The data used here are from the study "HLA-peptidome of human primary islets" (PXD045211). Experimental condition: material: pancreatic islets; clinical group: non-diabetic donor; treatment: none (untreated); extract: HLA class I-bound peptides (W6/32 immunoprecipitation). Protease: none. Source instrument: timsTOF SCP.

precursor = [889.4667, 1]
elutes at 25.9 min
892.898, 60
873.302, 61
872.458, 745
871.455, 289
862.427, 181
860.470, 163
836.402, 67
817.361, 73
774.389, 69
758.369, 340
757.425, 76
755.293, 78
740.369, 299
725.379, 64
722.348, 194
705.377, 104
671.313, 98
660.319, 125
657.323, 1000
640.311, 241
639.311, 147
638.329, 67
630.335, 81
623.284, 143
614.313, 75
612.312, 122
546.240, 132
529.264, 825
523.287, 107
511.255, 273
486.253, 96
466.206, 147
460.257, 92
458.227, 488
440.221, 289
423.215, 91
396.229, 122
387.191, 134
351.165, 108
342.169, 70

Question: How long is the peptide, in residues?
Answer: The peptide has 9 residues.

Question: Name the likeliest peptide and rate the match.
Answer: SPTTAAQTL, 0.98

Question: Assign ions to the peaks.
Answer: b4 (387.191), b5-H2O (440.221), b5 (458.227), y5-NH3 (486.253), b6-H2O (511.255), b6 (529.264), b7-H2O (639.311), b7 (657.323), y7 (705.377), b8-H2O (740.369), b8 (758.369), parent-H2O (871.455)

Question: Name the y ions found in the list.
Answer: y7.

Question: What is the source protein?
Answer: Importin-7 (IPO7, O95373), residues 388 to 396; the same sequence is also encoded elsewhere (other genes: 1).